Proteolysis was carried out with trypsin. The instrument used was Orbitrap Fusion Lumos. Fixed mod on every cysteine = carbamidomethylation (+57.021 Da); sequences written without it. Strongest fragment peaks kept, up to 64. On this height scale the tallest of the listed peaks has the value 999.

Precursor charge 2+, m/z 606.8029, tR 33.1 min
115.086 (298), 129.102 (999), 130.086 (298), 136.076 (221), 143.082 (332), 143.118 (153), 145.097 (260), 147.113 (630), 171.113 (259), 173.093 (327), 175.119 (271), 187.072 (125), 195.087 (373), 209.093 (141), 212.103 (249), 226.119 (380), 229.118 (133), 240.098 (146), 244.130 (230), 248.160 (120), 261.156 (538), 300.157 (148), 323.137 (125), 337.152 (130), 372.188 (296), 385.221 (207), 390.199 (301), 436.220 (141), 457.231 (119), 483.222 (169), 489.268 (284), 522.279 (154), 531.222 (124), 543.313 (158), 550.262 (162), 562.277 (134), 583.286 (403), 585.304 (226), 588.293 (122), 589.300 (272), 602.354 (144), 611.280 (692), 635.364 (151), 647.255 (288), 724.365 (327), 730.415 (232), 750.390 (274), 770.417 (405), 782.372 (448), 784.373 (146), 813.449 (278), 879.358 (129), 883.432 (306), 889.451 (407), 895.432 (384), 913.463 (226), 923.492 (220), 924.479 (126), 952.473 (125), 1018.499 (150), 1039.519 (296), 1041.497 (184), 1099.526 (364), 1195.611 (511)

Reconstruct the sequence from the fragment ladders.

Neutral mass 1211.591 Da (precursor m/z 606.8029, 2+).

Here is the y series, read from the C-terminus and starting from water plus a proton (19.018):
y1 147.113: +128.095 = K
y2 248.160: +101.047 = T
y3 385.221: +137.061 = H
y4 522.279: +137.058 = H
y5 635.364: +113.085 = L/I
y6 750.390: +115.026 = D
y7 913.463: +163.073 = Y
y 1099.526: +186.063 = a gap that could be W, or A + D, or E + G
MH+ minus the last y ion: 113.07 = L/I

b series | from N-terminus | start H+ (1.007):
b2 171.113: +170.106 = a gap that could be A + V, or G + L/I
b3 300.157: +129.044 = E

b 171.113 plus y 1099.526 differs from the neutral mass plus two protons by 57.03 = G

matched_peptide = LGEYDIHHTK; calculated_mass = 1211.593 Da. The masses do not tell L from I, so that choice is not read from the ladders.

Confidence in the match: confident, 99%
Fragment annotation: y1-H2O (129.102); y1-NH3 (130.086); Y immonium (136.076); a2 (143.118); y1 (147.113); b2 (171.113); y2 (248.160); b3 (300.157); y3 (385.221); y7²⁺ (457.231); y4 (522.279); y9²⁺ (550.262); y5 (635.364); y6 (750.390); y7 (913.463); y9 (1099.526)